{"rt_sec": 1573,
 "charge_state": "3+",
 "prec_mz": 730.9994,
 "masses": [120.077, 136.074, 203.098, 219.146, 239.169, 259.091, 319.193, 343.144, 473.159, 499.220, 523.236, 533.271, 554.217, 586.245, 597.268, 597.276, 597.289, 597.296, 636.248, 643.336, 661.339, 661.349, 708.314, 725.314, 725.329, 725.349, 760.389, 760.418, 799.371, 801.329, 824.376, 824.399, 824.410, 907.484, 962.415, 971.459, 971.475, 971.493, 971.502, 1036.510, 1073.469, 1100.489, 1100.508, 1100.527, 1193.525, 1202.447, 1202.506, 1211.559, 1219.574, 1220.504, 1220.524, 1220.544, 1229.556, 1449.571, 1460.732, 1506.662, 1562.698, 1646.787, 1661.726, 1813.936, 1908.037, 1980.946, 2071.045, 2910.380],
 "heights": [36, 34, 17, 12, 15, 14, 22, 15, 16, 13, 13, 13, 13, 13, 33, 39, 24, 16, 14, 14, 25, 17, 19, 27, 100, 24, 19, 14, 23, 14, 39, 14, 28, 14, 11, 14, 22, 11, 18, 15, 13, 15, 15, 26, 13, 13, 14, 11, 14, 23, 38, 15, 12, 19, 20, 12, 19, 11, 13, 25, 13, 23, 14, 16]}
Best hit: IDGDGQVNYEEFVQMM(ox)TAK - 0.70; alternatively IDGDGQVNYEEFVQM(ox)MTAK - 0.30
The doubt is over which residue is modified.
From protein: Calmodulin-1 (CALM1, P0DP23)
Species: Homo sapiens
Fragment matches (first sequence):
136.074  imm. Y
319.193  y_3
533.271  y_5-CH4SO
586.245  b_6
597.276  y_5
661.339  y_6-CH4SO
708.314  y_6-NH3
725.314  p-NH3(3+)
725.329  y_6
799.371  b_8
824.399  y_7
962.415  b_9
971.475  y_8
1036.510  y_9-CH4SO
1073.469  b_10-H2O
1100.508  y_9
1202.506  b_11-H2O
1211.559  y_10-H2O
1220.504  b_11
1229.556  y_10
1506.662  y_12

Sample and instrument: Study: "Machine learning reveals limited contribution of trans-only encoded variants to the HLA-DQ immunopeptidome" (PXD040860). Organism(s): Homo sapiens. Sample details: run type: fraction series; strain: IHW09013; material: HLA-homozygous B lymphoblastoid cells; medium: RPMI with 15% fetal bovine serum and sodium pyruvate; extract: HLA-DQ-bound peptides (SPVL3 antibody affinity eluate); fraction: RP-HPLC fraction 26. Undigested sample; no protease applied. Note that the instrument was TripleTOF 5600.